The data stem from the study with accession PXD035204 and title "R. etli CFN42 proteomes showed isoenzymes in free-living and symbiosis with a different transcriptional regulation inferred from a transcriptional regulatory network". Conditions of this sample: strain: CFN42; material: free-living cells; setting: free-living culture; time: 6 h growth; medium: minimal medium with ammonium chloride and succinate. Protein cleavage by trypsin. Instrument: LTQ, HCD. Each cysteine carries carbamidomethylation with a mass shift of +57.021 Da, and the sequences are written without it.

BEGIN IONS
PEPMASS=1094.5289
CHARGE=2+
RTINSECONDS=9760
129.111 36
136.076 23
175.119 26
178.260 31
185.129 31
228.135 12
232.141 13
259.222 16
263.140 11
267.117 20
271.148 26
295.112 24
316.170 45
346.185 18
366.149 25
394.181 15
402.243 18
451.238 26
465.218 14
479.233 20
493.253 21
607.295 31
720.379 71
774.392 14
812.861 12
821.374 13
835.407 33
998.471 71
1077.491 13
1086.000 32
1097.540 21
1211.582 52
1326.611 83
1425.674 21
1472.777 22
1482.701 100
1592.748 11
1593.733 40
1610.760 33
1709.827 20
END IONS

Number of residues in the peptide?
Number of residues: 19.

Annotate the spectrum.
175.12 y1
232.14 y2
346.19 y3
493.25 y4
607.30 y5
720.38 y6
835.41 y7
998.47 y8
1097.54 y9
1211.58 y10
1326.61 y11
1425.67 y12
1482.70 y13
1610.76 y14
1709.83 y15
185.13 b2
316.17 b3
479.23 b4
1592.75 y14-H2O
1593.73 y14-NH3
451.24 a4
228.14 VQ internal
263.14 YV internal
267.12 MY-CO internal
295.11 MY internal
366.15 AMY internal
394.18 MYV internal
465.22 AMYV internal
136.08 imm(Y)

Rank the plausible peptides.
LAMYVQGVDNVYDLNFNGR
P(correct): 99%